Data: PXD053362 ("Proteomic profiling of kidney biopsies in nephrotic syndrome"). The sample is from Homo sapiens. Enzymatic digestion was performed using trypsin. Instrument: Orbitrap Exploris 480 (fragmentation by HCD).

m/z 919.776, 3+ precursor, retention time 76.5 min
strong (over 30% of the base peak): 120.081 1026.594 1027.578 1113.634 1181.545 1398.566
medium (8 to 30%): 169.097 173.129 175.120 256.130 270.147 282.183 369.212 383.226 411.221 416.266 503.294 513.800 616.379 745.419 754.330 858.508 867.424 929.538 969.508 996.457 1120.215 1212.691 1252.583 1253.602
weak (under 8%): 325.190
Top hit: GPGQGDLELEDGDDFVSPALELSGALR - 0.99
Modifications: none
Theoretical neutral mass: 2756.3141 Da
Bond coverage: 14 of 26
Protein: Nidogen-1 (NID1, P14543)
Position in protein: 38-64
Organism: Homo sapiens
Residues the ladder does not order: G1-E8, D11-D14, G24-L26
Peak labels:
* 175.12 = y1 +R
* 416.27 = y4 +GAL
* 503.29 = y5 +S
* 616.38 = y6 +L
* 745.42 = y7 +E
* 858.51 = y8 +L
* 929.54 = y9 +A
* 1026.59 = y10 +P
* 513.80 = y10++
* 1113.63 = y11 +S
* 1212.69 = y12 +V
* 754.33 = b8
* 867.42 = b9 +L
* 996.46 = b10 +E
* 1398.57 = b14
* 169.10 = internal PA
* 256.13 = internal SPA
* 282.18 = internal PAL
* 369.21 = internal SPAL
* 411.22 = internal PALE
* 120.08 = F immonium